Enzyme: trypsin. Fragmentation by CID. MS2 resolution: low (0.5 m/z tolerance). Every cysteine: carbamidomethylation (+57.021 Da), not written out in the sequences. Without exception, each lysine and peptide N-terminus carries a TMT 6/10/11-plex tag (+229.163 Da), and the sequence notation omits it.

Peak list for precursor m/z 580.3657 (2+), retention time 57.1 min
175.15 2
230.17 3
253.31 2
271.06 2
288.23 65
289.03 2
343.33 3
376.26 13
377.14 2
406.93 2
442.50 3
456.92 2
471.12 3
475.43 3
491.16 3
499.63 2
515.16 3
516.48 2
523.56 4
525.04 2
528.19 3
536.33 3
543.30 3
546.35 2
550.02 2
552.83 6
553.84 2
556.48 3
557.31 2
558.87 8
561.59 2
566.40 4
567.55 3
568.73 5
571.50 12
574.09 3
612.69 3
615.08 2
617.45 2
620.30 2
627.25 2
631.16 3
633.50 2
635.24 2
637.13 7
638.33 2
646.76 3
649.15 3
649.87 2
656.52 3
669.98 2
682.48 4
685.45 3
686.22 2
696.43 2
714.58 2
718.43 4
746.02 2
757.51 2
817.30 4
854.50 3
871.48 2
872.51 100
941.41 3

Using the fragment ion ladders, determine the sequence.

Precursor record: m/z 580.3657 | charge 2+ | neutral mass 1158.717 Da.

y ions in order from the C-terminus, measured from water plus a proton (19.018):
y1 175.15: +156.13 = R
y2 288.23: +113.08 = L/I
y ion 617.45: +329.22 = an open gap
y ion 718.43: +100.98 = T
Remainder from the last y ion to MH+: 441.29 = a gap that could be D + P, or L/I + V, after taking off the terminal +229.16

Here is the b series, read from the N-terminus and starting from a proton (1.007):
b1 343.33: +342.32 = L/I with the terminal +229.16
b3 543.30: +199.97 = a gap that could be A + E, or L/I + S, or T + V
b4 656.52: +113.22 = L/I
b5 757.51: +100.99 = T
b6 872.51: +115.00 = D
Difference between MH+ less water and the last b ion: 269.20 = a gap that could be L/I + R

From b 343.33, y 718.43 and the neutral mass: 98.97 = V

Peptide matched to the spectrum: IVTITDLR, computed mass 1158.718 Da. Note that the steps do not separate L from I.

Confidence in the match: 0.99
Peak labels: {"y1+": 175.15, "y2+": 288.23, "b1+": 343.33, "b3+": 543.30, "prec-H2O++": 571.50, "y5+": 617.45, "b4+": 656.52, "y6+": 718.43, "b5+": 757.51, "b6-H2O+": 854.50, "b6+": 872.51}